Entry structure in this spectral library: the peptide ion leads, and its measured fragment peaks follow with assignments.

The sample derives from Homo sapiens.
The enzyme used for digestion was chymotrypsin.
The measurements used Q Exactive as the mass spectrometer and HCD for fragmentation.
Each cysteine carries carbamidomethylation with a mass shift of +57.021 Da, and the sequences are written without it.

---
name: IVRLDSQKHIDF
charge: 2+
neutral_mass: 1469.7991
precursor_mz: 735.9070
x: [120.079, 127.085, 129.100, 136.076, 157.133, 165.053, 166.086, 175.090, 182.081, 185.128, 185.164, 201.123, 203.085, 213.157, 219.147, 223.155, 229.118, 231.124, 244.127, 247.107, 247.143, 251.150, 260.104, 281.113, 293.113, 311.123, 329.143, 331.142, 348.166, 366.177, 369.260, 384.187, 394.198, 402.703, 458.220, 460.185, 463.237, 484.733, 486.232, 494.274, 509.244, 517.317, 517.752, 521.792, 525.315, 530.306, 531.256, 539.311, 573.341, 581.856, 582.828, 586.848, 594.340, 595.853, 596.828, 597.374, 631.356, 635.845, 639.371, 642.352, 644.363, 644.859, 651.321, 653.367, 659.348, 662.372, 684.401, 702.398, 709.363, 712.907, 713.399, 726.393, 726.898, 727.397, 732.394, 739.375, 740.896, 769.378, 784.469, 787.380, 789.433, 789.923, 812.462, 829.487, 831.431, 871.412, 874.442, 915.433, 922.550, 940.556, 942.471, 968.459, 1012.518, 1045.489, 1059.600, 1062.500, 1077.614, 1141.548, 1154.660, 1161.572]
i: [10, 4, 7, 6, 3, 2, 2, 5, 8, 4, 3, 3, 4, 2, 2, 9, 9, 9, 2, 6, 2, 13, 2, 3, 21, 3, 2, 3, 2, 6, 4, 2, 2, 2, 4, 3, 2, 3, 2, 2, 2, 5, 2, 2, 10, 100, 19, 24, 2, 24, 2, 3, 2, 64, 3, 15, 4, 2, 2, 2, 3, 4, 4, 47, 3, 14, 3, 2, 2, 3, 3, 2, 12, 12, 2, 2, 6, 2, 2, 4, 2, 2, 7, 12, 3, 2, 4, 9, 2, 51, 2, 3, 2, 2, 2, 8, 7, 2, 5, 4]
label: ["Imm-F", null, null, null, null, null, "y1", null, null, null, "a2", "int(LD-CO)", null, "b2", null, "int(HI-CO)", "int(LD)", null, null, null, null, "int(HI)", null, "y2", null, null, null, null, null, "int(HID)", "b3", null, "y3", null, null, null, null, null, "y8-H2O^2+", "int(KHID)", null, null, null, null, null, "b9-H2O^2+", "y4", "b9^2+", null, null, null, "b10-H2O^2+", null, "b10^2+", null, "b5", null, null, null, null, "b11-H2O^2+", "b11-NH3^2+", null, "b11^2+", "y5", null, "b6", null, null, null, null, null, "parent-H2O^2+", "parent-NH3^2+", null, null, null, null, "a7", null, null, null, "b7", null, null, null, "y7", null, "b8-H2O", "b8", null, null, null, null, "b9-H2O", null, "b9", null, null, null]
Assignment confidence: 0.99

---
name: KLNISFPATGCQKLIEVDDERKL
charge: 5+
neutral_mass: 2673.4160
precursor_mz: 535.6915
x: [120.081, 129.102, 130.065, 132.102, 136.076, 141.102, 143.118, 159.091, 166.086, 167.055, 169.097, 171.113, 173.129, 182.082, 186.124, 188.071, 199.181, 200.139, 201.123, 205.097, 215.139, 221.163, 227.175, 228.134, 229.155, 240.134, 243.133, 263.139, 269.671, 273.174, 292.078, 299.061, 320.124, 321.186, 330.686, 343.235, 356.227, 357.720, 371.229, 405.162, 415.034, 425.251, 428.720, 433.704, 437.734, 469.314, 479.240, 485.264, 489.510, 493.759, 494.010, 503.107, 515.974, 527.269, 531.044, 538.339, 539.332, 545.341, 556.346, 558.800, 601.981, 602.314, 625.660, 633.828, 638.285, 652.008, 652.328, 652.670, 658.009, 660.367, 660.824, 669.827, 671.348, 671.833, 675.415, 680.334, 683.326, 688.343, 690.367, 701.860, 703.413, 706.341, 713.435, 714.440, 723.383, 733.362, 751.371, 773.455, 774.370, 775.394, 843.476, 851.938, 866.400, 874.460, 889.442, 902.466, 937.982, 938.494, 1003.510, 1116.587]
i: [100, 37, 4, 14, 10, 11, 4, 12, 25, 4, 14, 5, 7, 8, 4, 34, 15, 4, 4, 31, 5, 4, 7, 5, 14, 7, 6, 20, 5, 4, 5, 34, 16, 5, 5, 4, 5, 4, 4, 4, 9, 6, 8, 4, 5, 7, 8, 4, 6, 15, 16, 9, 5, 4, 5, 14, 4, 8, 17, 4, 9, 11, 6, 7, 7, 11, 25, 6, 18, 10, 4, 14, 5, 8, 4, 7, 6, 5, 13, 4, 18, 5, 8, 12, 4, 4, 14, 5, 4, 14, 12, 7, 30, 10, 5, 11, 4, 6, 16, 6]
label: ["Imm-F", null, null, "y1", null, null, null, null, null, null, null, null, null, null, null, null, null, "y3-NH3^2+", null, null, null, null, null, null, null, null, null, null, "b5-H2O^2+", "y4^2+", null, null, null, null, "y5^2+", null, "b3", null, null, null, null, null, null, null, "y7^2+", "b4", null, null, null, null, null, null, null, null, null, "b5-H2O", null, "y4", "b5", "y9^2+", "y15^3+", "y15^3+ 13C", "y16^3+", null, null, null, null, null, "y17^3+", "y5", null, null, null, null, "a6", null, null, null, null, null, "b6", null, null, null, "b13^2+", null, null, null, null, "y6", null, "y14^2+", null, "y7", null, "y15^2+", "y16^2+", null, "y8", "y9"]
Assignment confidence: 0.99

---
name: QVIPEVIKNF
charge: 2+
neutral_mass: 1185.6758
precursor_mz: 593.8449
x: [120.081, 129.102, 138.091, 155.118, 166.086, 169.097, 182.129, 183.113, 183.149, 199.107, 200.139, 208.107, 210.123, 211.107, 213.159, 221.092, 226.118, 227.102, 228.134, 229.118, 233.149, 234.123, 242.186, 243.145, 246.075, 262.118, 263.103, 270.145, 280.129, 280.160, 295.214, 296.197, 298.176, 313.224, 323.207, 324.192, 326.171, 332.196, 340.188, 341.219, 341.256, 341.694, 350.205, 356.229, 391.197, 401.234, 408.223, 411.259, 414.734, 415.226, 423.739, 439.254, 455.297, 456.281, 480.283, 493.296, 493.791, 502.298, 502.796, 504.284, 511.307, 521.307, 524.345, 536.312, 549.301, 550.297, 552.340, 567.351, 576.328, 584.840, 603.348, 620.375, 648.371, 649.363, 663.380, 664.374, 666.383, 680.432, 681.393, 682.384, 699.402, 731.413, 732.402, 749.420, 761.455, 776.470, 777.463, 778.477, 786.455, 794.478, 795.470, 801.453, 811.447, 828.456, 829.444, 846.470, 889.544, 942.525, 959.555, 1005.570]
i: [10, 34, 1, 3, 8, 1, 19, 24, 1, 8, 79, 2, 44, 10, 2, 3, 2, 29, 100, 1, 1, 1, 13, 2, 6, 2, 11, 1, 17, 1, 2, 6, 3, 3, 33, 6, 53, 1, 3, 27, 3, 2, 3, 3, 5, 4, 40, 13, 3, 6, 56, 39, 2, 2, 4, 2, 3, 4, 6, 2, 2, 19, 3, 1, 5, 2, 6, 20, 3, 10, 3, 15, 12, 4, 12, 9, 3, 5, 13, 6, 3, 2, 2, 7, 12, 3, 2, 3, 2, 3, 2, 3, 1, 3, 16, 73, 6, 4, 19, 2]
label: ["Imm-F", null, null, null, "y1", null, null, null, null, "int(PE-CO)", "a2", null, "b2-H2O", "b2-NH3", "int(VI)", null, null, "int(PE)", "b2", "int(EV)", null, null, "int(IK)", "int(KN)", null, "y2-H2O", "y2-NH3", null, "y2", null, null, null, null, "a3", "b3-H2O", "b3-NH3", "int(PEV)", null, "int(IPE)", "b3", "int(VIK)", null, null, "int(IKN)", "y3-NH3", null, "y3", null, "y7-H2O^2+", "y7-NH3^2+", "y7^2+", "int(VIPE)", "int(VIKN)", null, "y8^2+", null, null, "b9-H2O^2+", "b9-NH3^2+", "y4-NH3", "b9^2+", "y4", null, null, "b5-H2O", null, null, "int(PEVIK)", null, "parent-H2O^2+", "y5-NH3", "y5", "b6-H2O", null, null, null, "b6", null, "int(PEVIKN)", null, null, "y6-H2O", null, "y6", "b7-H2O", null, null, null, null, null, null, null, null, "y7-H2O", "y7-NH3", "y7", "b8-H2O", "y8-NH3", "y8", null]
Assignment confidence: 0.99